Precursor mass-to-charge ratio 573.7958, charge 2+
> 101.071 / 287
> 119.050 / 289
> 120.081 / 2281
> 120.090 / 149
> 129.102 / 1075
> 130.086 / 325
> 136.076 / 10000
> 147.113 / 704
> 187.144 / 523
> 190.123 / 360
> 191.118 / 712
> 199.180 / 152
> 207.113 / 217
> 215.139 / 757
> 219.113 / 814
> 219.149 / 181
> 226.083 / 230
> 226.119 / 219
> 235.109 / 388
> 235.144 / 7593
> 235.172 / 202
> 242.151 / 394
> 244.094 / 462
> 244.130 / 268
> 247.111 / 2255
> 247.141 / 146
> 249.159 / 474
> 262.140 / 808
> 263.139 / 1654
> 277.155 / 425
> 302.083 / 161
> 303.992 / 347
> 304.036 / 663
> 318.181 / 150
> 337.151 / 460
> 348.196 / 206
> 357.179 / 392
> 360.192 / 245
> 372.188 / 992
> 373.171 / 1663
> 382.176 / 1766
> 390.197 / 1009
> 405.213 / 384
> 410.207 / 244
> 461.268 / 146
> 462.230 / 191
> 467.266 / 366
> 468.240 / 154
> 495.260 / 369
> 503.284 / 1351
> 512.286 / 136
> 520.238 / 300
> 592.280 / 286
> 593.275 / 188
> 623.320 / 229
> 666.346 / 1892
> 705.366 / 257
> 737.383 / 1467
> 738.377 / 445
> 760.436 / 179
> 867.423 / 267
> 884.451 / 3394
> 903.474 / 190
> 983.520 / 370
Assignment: YVFAYLQDK
Probability: 0.99
Molecular formula: C56H79N11O15
Error: +1.2 ppm
Share of listed intensity explained: 81%
Bond coverage: 8 of 8
Taxon: Helicobacter cinaedi
Order not shown by the fragments: none
Labelled peaks:
Imm-Q	101.071
Imm-F	120.081
y1-18	129.102
y1-17	130.086
Imm-Y	136.076
y1	147.113
internal-FA-28	191.118
internal-AY-28	207.113
internal-FA	219.113
internal-AY	235.109
a2	235.144
internal-LQ	242.151
internal-QD	244.094
y2-18	244.130
internal-YL-28	249.159
y2	262.140
b2	263.139
internal-YL	277.155
internal-VFA	318.181
internal-LQD	357.179
y6-18^2	360.192
y3-18	372.188
y3-17	373.171
internal-FAY	382.176
y3	390.197
internal-YLQ	405.213
b3	410.207
internal-FAYL	495.260
y4	503.284
internal-YLQD	520.238
y5	666.346
y6	737.383
y7	884.451
y8	983.520

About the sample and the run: Biological source: Helicobacter cinaedi CCUG 18818 = ATCC BAA-847. Conditions of this sample: strain: ATCC BAA-847. The protein sample was treated with trypsin for digestion. Spectra from Q Exactive HF.